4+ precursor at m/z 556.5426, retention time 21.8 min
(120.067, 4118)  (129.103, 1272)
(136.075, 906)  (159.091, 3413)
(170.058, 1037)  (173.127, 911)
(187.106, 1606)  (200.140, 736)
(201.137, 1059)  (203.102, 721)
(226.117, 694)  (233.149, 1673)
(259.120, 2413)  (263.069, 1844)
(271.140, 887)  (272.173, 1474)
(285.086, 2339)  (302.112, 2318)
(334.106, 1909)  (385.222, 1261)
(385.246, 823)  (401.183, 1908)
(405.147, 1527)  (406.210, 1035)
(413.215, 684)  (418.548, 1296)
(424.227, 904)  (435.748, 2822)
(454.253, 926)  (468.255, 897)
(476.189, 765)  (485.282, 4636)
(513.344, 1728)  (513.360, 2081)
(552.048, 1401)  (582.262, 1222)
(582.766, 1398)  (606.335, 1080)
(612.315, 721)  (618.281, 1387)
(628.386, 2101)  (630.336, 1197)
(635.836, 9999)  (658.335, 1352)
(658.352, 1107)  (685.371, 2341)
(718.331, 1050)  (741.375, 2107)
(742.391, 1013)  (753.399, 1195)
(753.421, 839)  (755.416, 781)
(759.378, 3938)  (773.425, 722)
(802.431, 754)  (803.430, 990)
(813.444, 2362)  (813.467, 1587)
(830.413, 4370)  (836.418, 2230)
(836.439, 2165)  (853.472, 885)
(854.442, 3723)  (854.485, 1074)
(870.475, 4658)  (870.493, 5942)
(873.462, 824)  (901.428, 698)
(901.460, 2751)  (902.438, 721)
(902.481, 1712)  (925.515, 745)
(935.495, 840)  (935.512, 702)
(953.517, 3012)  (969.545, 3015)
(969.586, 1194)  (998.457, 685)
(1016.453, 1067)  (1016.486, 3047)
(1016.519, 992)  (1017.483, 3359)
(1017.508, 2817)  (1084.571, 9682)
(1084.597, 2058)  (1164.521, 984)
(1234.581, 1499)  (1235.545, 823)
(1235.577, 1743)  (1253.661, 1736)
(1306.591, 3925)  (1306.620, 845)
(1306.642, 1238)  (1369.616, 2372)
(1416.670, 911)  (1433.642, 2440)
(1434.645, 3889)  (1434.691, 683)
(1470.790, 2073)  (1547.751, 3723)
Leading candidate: YKNISFTVWDVGGQDKIRP
Certainty: confident
Could also be: none
Modifications: none
Monoisotopic mass: 2222.1484 Da
Precursor error: -3.2 ppm
Share of listed intensity explained: 38%
Bond coverage: 12 of 18
Ions assigned: y(2) = 272.173, y(4) = 513.344, y(5) = 628.386, y(7) = 813.467, y(8) = 870.475, y(8)(2+) = 435.748, y(9) = 969.545, y(9)(2+) = 485.282, y(10) = 1084.571, y(11)(2+) = 635.836, y(11)(3+) = 424.227, y(12)(2+) = 685.371, y(13) = 1470.790, b(3) = 406.210, b(5) = 606.335, b(6) = 753.399, b(7) = 854.442, b(8) = 953.517, y(8)-NH3 = 853.472, y(11)-NH3 = 1253.661, b(7)-H2O = 836.439, b(8)-H2O = 935.495, b(8)-H2O(2+) = 468.255, a(8) = 925.515, precursor-H2O(4+) = 552.048, internal VWD = 401.183, immonium Y = 136.075, immonium W = 159.091
Further peaks fit a co-eluting peptide: DLRSWTAADM(ox)AAQIT [z=3] - y(1) = 120.067, y(2) = 233.149, b(3) = 385.222, b(5) = 658.335, b(6) = 759.378, b(7) = 830.413, b(8) = 901.460, b(9) = 1016.486, b(13) = 1433.642

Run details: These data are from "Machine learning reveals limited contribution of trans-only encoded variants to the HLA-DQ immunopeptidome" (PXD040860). Material from Homo sapiens was analysed. Sample details: run type: fraction series; strain: IHW09060; material: HLA-homozygous B lymphoblastoid cells; medium: RPMI with 15% fetal bovine serum and sodium pyruvate; extract: HLA-DQ-bound peptides (SPVL3 antibody affinity eluate); fraction: RP-HPLC fraction 23. The samples were not digested with a protease. Measured on TripleTOF 5600.